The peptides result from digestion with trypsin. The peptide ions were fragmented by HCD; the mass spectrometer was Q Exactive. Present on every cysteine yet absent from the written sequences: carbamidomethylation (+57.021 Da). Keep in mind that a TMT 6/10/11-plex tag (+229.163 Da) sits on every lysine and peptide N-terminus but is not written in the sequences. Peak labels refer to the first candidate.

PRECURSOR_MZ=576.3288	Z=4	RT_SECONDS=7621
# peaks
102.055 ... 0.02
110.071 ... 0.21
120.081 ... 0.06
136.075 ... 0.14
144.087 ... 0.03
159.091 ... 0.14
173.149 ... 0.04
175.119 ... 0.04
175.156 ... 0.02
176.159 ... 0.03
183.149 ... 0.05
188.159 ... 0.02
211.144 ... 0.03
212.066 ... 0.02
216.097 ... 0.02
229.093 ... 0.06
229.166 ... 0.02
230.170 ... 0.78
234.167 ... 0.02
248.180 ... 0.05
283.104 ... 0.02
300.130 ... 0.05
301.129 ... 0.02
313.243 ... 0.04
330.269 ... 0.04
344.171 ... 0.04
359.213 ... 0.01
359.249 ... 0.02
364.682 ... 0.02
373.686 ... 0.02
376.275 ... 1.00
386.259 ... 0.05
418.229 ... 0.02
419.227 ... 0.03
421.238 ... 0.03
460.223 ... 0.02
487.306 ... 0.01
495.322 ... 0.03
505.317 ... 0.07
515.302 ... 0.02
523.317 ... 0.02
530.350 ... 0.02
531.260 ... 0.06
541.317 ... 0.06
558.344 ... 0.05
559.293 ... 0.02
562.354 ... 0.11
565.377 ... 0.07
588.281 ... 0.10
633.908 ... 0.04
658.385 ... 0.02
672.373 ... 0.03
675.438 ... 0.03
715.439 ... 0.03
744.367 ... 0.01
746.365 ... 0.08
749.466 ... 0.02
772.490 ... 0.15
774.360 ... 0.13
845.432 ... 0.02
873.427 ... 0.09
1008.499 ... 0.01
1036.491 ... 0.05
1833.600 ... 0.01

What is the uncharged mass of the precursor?
Take the m/z, subtract 1.00728, multiply what remains by 4, and you get 2301.286 Da.

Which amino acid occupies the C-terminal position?
Residue: lysine (K).

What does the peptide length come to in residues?
The peptide has 13 residues.

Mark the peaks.
y(1) 376.275
y(2) 562.354
y(3) 675.438
y(4) 772.490
y(5)^2 565.377
y(6)^2 633.908
y(7)^2 715.439
b(1) 359.213
b(3) 531.260
b(4) 588.281
b(5) 774.360
b(6) 873.427
b(7) 1036.491
y(1)-NH3 359.249
a(5) 746.365
a(6) 845.432
a(7) 1008.499
int. PL-CO 183.149
int. PL 211.144
int. YH 301.129
int. HK 495.322
int. YHK 658.385
imm E 102.055
imm H 110.071
imm Y 136.075
imm W 159.091
intact tag 230.170

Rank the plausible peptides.
EGDGWVYHKPLWK
Probability: 99%
Alternative assignments: -

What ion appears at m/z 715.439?
The peak at m/z 715.439 is y(7)^2: the last 7 residues (YHKPLWK), charge 2+.

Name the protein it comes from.
Oxysterol-binding protein-related protein 11 (Osbpl11, Q8CI95), residues 731 to 743.

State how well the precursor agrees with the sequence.
The m/z should be 576.3292 in theory, so the error is -0.8 ppm.

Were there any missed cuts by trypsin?
Zero.